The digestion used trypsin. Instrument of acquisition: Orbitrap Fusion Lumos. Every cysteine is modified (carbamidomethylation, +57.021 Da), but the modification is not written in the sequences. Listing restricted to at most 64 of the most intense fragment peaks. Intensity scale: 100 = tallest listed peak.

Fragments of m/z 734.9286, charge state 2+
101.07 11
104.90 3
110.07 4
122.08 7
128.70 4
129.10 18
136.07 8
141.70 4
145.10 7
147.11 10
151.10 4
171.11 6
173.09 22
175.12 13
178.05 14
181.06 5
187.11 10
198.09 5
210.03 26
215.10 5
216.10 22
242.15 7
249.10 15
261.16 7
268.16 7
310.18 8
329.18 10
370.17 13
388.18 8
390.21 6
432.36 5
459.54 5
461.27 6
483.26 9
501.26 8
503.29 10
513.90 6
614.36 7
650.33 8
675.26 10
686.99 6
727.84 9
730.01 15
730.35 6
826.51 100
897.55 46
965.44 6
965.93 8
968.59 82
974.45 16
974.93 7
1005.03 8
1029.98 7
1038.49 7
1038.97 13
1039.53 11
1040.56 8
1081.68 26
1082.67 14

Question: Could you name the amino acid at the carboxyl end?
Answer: Arginine, symbol R.

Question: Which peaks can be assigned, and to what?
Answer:
101.07: imm. Q
145.10: a(2)
173.09: b(2)
175.12: y(1)
198.09: int(SQ-18)
216.10: int(SQ)
242.15: int(QL)
329.18: int(SQL)
370.17: b(4)-18
388.18: b(4)
390.21: y(3)
483.26: b(5)-18
501.26: b(5)
503.29: y(4)
826.51: y(7)
897.55: y(8)
968.59: y(9)
1081.68: y(10)

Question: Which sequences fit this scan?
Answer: TASQLAAPIIISQR (very strong, 99%)

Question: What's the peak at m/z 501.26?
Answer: It is b(5) at m/z 501.26: the first 5 residues (TASQL), charge 1+.

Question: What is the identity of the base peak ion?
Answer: Peak at m/z 826.51, assigned y(7): the last 7 residues (PIIISQR), charge 1+.

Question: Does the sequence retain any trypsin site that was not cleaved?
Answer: There are none.